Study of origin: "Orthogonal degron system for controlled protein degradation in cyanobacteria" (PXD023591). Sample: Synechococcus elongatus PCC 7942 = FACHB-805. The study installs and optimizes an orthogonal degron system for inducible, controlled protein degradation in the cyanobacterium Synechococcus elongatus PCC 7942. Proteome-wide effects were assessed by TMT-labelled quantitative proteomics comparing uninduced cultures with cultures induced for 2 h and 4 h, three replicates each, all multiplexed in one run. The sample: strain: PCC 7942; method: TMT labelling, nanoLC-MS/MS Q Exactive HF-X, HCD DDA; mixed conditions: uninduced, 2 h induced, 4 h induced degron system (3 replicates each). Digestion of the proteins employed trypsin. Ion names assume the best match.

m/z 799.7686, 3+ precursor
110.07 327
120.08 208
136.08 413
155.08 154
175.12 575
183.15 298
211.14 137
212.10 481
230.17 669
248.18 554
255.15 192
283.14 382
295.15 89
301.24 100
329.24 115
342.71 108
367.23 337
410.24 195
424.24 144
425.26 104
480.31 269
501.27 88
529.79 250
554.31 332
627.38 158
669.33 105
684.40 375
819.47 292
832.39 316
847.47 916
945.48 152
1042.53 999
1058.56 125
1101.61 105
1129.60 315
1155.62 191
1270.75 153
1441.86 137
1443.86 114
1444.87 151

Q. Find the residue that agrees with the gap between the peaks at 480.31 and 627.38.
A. Peak-to-peak difference 147.07; matches phenylalanine (F), residue mass 147.07.

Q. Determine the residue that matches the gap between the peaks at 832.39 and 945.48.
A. The two peaks differ by 113.09; this matches leucine or isoleucine (L/I), residue mass 113.08.

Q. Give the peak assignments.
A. 175.12 is y1, 425.26 is y3, 554.31 is y4, 669.33 is y5, 832.39 is y6, 945.48 is y7, 1042.53 is y8, 1155.62 is y9, 367.23 is b1, 480.31 is b2, 627.38 is b3, 684.40 is b4, 342.71 is b4(2+), 847.47 is b5, 424.24 is b5(2+), 501.27 is b7(2+), 1058.56 is b8, 529.79 is b8(2+), 1129.60 is b9, 295.15 is y2-NH3, 819.47 is a5, 1101.61 is a9, 155.08 is internal PG, 183.15 is internal LP-CO, 211.14 is internal LP, 212.10 is internal PGG, 283.14 is internal PGGA, 110.07 is immonium H, 120.08 is immonium F, 136.08 is immonium Y, 230.17 is whole tag

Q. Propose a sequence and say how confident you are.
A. {"[+229.1629]-HIFGYPGGAILPIYDELHR": "high, 99%"}